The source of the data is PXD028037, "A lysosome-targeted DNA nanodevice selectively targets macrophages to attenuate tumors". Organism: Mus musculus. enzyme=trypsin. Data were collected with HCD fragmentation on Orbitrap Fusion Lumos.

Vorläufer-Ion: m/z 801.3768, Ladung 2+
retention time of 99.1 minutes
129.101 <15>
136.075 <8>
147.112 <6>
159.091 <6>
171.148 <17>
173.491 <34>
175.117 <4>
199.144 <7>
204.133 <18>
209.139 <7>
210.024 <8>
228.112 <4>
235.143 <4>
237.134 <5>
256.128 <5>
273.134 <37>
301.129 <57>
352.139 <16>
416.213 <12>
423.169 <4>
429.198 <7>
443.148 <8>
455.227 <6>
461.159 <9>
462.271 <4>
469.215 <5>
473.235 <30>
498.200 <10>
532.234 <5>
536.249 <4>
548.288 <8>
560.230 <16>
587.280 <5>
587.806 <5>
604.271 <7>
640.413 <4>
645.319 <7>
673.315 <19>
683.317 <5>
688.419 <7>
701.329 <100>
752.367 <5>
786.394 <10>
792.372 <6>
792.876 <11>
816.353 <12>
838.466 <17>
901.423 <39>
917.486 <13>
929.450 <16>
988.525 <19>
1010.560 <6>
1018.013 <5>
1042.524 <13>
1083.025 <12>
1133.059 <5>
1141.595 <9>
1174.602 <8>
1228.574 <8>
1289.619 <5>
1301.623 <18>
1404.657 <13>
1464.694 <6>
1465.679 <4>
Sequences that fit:
* HYC[Carbamidomethyl]VILDPMGPDGK, 99%
Modified residues: carbamidomethylation on C3
Formula: C70H108N18O21S2
Precursor error: +0.8 ppm
Explained intensity: 64%
Cleavages seen: 12 of 13
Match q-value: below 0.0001
Protein: Major vault protein (Mvp, Q9EQK5)
Residues: 280-293
Species: Mus musculus
Measured neutral mass: 1600.739 Da
Residues whose order the peaks leave open: P11-D12
Peak identities:
147.112 y(1)
204.133 y(2)
416.213 y(4)
473.235 y(5)
604.271 y(6)
701.329 y(7)
816.353 y(8)
929.450 y(9)
1042.524 y(10)
1141.595 y(11)
1301.623 y(12)
1464.694 y(13)
301.129 b(2)
461.159 b(3)
560.230 b(4)
673.315 b(5)
786.394 b(6)
901.423 b(7)
129.101 y(1)-H2O
455.227 y(5)-H2O
683.317 y(7)-H2O
443.148 b(3)-H2O
273.134 a(2)
532.234 a(4)
645.319 a(5)
792.372 precursor-H2O²⁺
423.169 internal-YC[Carbamidomethyl]V
498.200 internal-PMGPD
136.075 Y immonium
792.876 precursor-H2O²⁺ 13C
Probable co-eluting peptide: VVDDWANDGWGLKK [z=2] - b(2) 199.144, b(4) 429.198, y(8) 917.486, y(9) 988.525, y(10) 1174.602, y(11) 1289.619, y(12) 1404.657